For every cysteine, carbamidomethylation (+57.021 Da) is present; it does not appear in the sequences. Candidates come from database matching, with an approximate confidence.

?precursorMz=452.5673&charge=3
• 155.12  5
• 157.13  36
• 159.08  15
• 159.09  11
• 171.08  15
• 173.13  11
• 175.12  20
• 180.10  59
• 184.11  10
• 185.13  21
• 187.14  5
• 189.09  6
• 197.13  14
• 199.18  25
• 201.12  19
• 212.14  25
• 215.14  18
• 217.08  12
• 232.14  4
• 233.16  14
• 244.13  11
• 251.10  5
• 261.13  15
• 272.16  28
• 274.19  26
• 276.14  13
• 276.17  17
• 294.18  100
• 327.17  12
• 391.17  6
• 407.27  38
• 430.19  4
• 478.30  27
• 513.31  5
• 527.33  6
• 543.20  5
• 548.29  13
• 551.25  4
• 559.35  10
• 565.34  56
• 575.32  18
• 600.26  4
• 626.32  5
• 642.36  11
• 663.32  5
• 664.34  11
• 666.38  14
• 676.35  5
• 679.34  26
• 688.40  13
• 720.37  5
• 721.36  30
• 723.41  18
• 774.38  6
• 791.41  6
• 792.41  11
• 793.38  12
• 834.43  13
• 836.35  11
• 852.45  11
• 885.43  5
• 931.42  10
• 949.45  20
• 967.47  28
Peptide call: IM[Oxidation]KDEGTSALFK
Certainty: high
Other candidates: none in contention
Explained intensity: 40% | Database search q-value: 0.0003 | Protein match: ADP/ATP translocase (ANT1, B8BR30) | Location: 260-271 | Observed mass: 1354.680 Da
Annotation:
  294.18 y2
  565.34 y5
  407.27 y3
  272.16 SAL internal
  967.47 y9
  478.30 y4
  723.41 y7
  276.17 y2-H2O
  261.13 b2
  197.13 b2-CH4SO
  666.38 y6
  834.43 y8-H2O
  548.29 y10^2
  852.45 y8
  931.42 b9-H2O
  391.17 M[Oxidation]KD internal
  885.43 b9-CH4SO
  626.32 b6-CH4SO
  430.19 KDEG internal

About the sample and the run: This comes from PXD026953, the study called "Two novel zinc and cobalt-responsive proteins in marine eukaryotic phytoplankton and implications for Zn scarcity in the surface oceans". The study asks how marine diatoms respond at the proteome level to scarce zinc and cobalt, and identifies two Zn/Co responsive proteins (ZCRP-A and ZCRP-B). In this dataset, Thalassiosira pseudonana cultures grown with added zinc (no cobalt) or with a range of added cobalt (no zinc) were analysed by label-free global proteomics. Log-phase biomass pooled from duplicate cultures; SDS/HEPES lysis, DTT/iodoacetamide, magnetic bead (SP3-like) cleanup, overnight trypsin digestion; reverse-phase LC-MS/MS on a Q Exactive, technical triplicate injections, spectral counting. Sample conditions: organism: Thalassiosira pseudonana; strain: CCMP1335; material: whole cells; treatment: cobalt added (no zinc); time: log phase; medium: EDTA-buffered trace metal seawater medium. The proteins underwent trypsin digestion. Instrument of acquisition: Q Exactive.